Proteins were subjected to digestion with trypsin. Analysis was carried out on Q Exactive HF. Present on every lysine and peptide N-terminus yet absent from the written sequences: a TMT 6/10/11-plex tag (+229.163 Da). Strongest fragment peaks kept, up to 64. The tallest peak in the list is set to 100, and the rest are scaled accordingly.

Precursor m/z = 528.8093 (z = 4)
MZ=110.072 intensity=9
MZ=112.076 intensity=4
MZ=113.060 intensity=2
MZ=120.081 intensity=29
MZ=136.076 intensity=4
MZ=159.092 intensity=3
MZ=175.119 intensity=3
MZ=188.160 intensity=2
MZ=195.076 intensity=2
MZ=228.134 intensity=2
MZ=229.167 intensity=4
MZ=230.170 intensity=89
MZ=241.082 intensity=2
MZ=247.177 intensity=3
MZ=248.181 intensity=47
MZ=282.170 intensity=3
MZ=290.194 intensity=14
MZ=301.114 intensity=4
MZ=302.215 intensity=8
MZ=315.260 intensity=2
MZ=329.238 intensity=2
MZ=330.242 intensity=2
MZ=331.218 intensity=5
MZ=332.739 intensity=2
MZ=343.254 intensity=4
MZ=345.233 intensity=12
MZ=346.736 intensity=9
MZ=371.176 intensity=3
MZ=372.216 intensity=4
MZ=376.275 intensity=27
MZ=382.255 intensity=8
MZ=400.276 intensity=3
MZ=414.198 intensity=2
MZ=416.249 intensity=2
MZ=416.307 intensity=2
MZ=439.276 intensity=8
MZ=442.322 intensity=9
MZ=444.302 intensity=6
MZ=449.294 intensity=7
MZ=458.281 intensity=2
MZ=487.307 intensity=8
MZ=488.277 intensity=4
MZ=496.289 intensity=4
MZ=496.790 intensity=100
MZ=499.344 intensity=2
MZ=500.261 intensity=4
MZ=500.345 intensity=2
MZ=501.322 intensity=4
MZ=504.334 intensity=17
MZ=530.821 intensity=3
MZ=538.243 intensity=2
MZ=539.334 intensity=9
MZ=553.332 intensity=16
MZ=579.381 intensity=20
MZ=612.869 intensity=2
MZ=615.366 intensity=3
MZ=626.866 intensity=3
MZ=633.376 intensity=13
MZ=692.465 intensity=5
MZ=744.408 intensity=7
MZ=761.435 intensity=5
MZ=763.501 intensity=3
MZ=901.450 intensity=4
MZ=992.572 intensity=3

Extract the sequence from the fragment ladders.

The precursor sits at m/z 528.8093 with charge 4+, so the neutral mass is 2111.208 Da.

Start at 19.018 (water plus a proton) and follow the y series from the C-terminus:
y1 376.275: +357.257 = K(+229.16)
y2 504.334: +128.059 = Q
y3 633.376: +129.042 = E
y4 761.435: +128.059 = Q
Mass difference, last y ion to MH+: 1350.78 = an unresolved gap

The b-ion series, read from the N-terminus, with a start of 1.007 (one proton):
b1 343.254: +342.247 = L/I with the terminal +229.16
b2 442.322: +99.068 = V
b3 579.381: +137.059 = H
b4 692.465: +113.084 = L/I
b5 763.501: +71.036 = A
b7 992.572: +229.071 = possibly D + N

Between the cleavages of b 992.572 and y 761.435, by the precursor mass: 359.22 = an unresolved gap

These steps get as far as LVHLA<gap 229.071><gap 359.22>QEQK, leaving the gaps open. Any L could be I.

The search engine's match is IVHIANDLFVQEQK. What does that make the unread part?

Gap 229.071 -> ND (229.070)
Gap 359.22 -> LFV (359.221)
Calculated mass 2111.214 Da; observed 2111.208 Da.

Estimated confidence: 99%
Annotation:
m/z 110.07: imm H
m/z 120.08: imm F
m/z 228.13: int VQ
m/z 230.17: intact tag
m/z 290.19: b3(2+)
m/z 301.11: int AND
m/z 315.26: a1
m/z 343.25: b1
m/z 346.74: b4(2+)
m/z 372.22: y4-H2O(2+)
m/z 376.28: y1
m/z 382.26: b5(2+)
m/z 414.20: int IAND
m/z 439.28: b6(2+)
m/z 442.32: b2
m/z 487.31: y2-NH3
m/z 488.28: b7-NH3(2+)
m/z 496.79: b7(2+)
m/z 504.33: y2
m/z 553.33: b8(2+)
m/z 579.38: b3
m/z 615.37: y3-H2O
m/z 626.87: b9(2+)
m/z 633.38: y3
m/z 692.47: b4
m/z 744.41: y4-NH3
m/z 761.44: y4
m/z 763.50: b5
m/z 992.57: b7